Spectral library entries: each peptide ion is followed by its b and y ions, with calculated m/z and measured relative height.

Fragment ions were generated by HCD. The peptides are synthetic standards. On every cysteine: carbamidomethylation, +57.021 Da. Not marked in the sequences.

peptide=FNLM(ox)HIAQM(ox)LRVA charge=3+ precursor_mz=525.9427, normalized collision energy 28
189.123,56 [y2] 303.176,56 [y5^2] 330.152,278 [b5^2] 345.224,222 [y3]
367.205,222 [y6^2] 386.694,361 [b6^2] 402.723,167 [y7^2] 422.213,139 [b7^2]
458.309,611 [y4] 459.266,278 [y8^2] 486.242,111 [b8^2] 522.238,83 [b4]
527.795,389 [y9^2] 559.760,139 [b9^2] 605.344,778 [y5] 659.297,389 [b5]
733.403,750 [y6] 804.440,1000 [y7] 843.418,167 [b7] 917.524,194 [y8]

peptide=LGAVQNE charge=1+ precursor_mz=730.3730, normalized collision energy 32
148.060,120 [y1] 171.113,300 [b2] 242.150,1000 [b3] 262.103,250 [y2]
341.218,380 [b4] 390.162,430 [y3] 469.277,220 [b5] 489.230,70 [y4]
560.267,10 [y5] 583.320,70 [b6]

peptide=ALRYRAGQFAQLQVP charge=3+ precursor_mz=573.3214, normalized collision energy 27
116.071,390 [y1] 215.139,90 [y2] 532.293,30 [b9^2] 567.812,80 [b10^2]
631.841,450 [b11^2] 688.383,280 [b12^2] 752.413,1000 [b13^2] 788.453,290 [b7]
801.947,600 [b14^2] 802.446,450 [y7]

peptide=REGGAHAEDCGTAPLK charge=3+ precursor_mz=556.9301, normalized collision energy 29
147.113,290 [y1] 260.197,70 [y2] 286.151,20 [b2] 304.649,1000 [b6^2]
340.167,370 [b7^2] 357.250,420 [y3] 373.697,30 [y7^2] 404.688,400 [b8^2]
428.287,90 [y4] 462.202,360 [b9^2] 471.231,440 [b5] 529.334,20 [y5]
531.250,40 [y10^2] 542.217,120 [b10^2] 570.728,140 [b11^2] 586.356,140 [y6]
599.780,70 [y11^2] 608.290,230 [b6] 621.252,360 [b12^2] 656.770,830 [b13^2]
679.327,50 [b7] 692.320,20 [y14^2] 705.297,110 [b14^2] 746.387,200 [y7]
756.841,10 [y15^2] 761.839,140 [b15^2] 808.370,40 [b8] 861.413,310 [y8]
923.397,40 [b9] 990.456,330 [y9] 1061.493,280 [y10] 1312.533,70 [b13]

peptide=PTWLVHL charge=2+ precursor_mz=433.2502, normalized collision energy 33
132.102,330 [y1] 199.108,190 [b2] 241.160,80 [y4^2] 269.161,1000 [y2]
368.229,230 [y3] 385.187,170 [b3] 481.313,170 [y4] 498.271,110 [b4]
667.393,200 [y5] 768.440,220 [y6]

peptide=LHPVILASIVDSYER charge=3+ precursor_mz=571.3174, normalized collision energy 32
175.119,110 [y1] 251.150,250 [b2] 304.162,30 [y2] 337.223,50 [b6^2]
372.742,40 [b7^2] 384.680,20 [y6^2] 416.258,40 [b8^2] 447.271,80 [b4]
467.225,80 [y3] 554.257,500 [y4] 560.355,270 [b5] 669.284,1000 [y5]
673.440,220 [b6] 744.477,180 [b7] 768.352,850 [y6] 831.509,280 [b8]
881.436,80 [y7] 944.593,30 [b9] 968.468,120 [y8] 1039.505,60 [y9]
1152.589,20 [y10] 1265.674,10 [y11]

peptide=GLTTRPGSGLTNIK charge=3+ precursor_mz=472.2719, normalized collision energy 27
147.113,50 [y1] 171.113,80 [b2] 260.197,20 [y2] 272.160,10 [b3]
443.753,10 [y9^2] 475.287,30 [y4] 521.804,30 [y10^2] 572.328,180 [y11^2]
622.852,1000 [y12^2] 645.393,10 [y6] 770.416,10 [b8] 886.499,30 [y9]

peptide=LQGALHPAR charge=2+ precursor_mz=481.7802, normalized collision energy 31
175.119,90 [y1] 240.638,40 [y4^2] 242.150,190 [b2] 299.171,90 [b3]
332.698,30 [y6^2] 343.209,360 [y3] 361.209,100 [y7^2] 370.208,40 [b4]
425.238,80 [y8^2] 480.268,240 [y4] 593.352,170 [y5] 620.352,40 [b6]
664.389,90 [y6] 721.410,1000 [y7] 849.469,80 [y8]

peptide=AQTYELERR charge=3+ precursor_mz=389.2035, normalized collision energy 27
166.114,40 [y2^2] 175.119,60 [y1] 200.103,100 [b2] 287.177,70 [y4^2]
331.220,60 [y2] 351.698,60 [y5^2] 433.230,170 [y6^2] 483.754,1000 [y7^2]
547.783,110 [y8^2] 702.389,10 [y5]

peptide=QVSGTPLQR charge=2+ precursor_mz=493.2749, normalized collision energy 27
175.119,100 [y1] 228.134,110 [b2] 257.161,90 [y4^2] 303.178,50 [y2]
307.685,20 [y5^2] 416.262,40 [y3] 513.314,700 [y4] 614.362,70 [y5]
671.383,190 [y6] 758.416,1000 [y7] 857.484,60 [y8]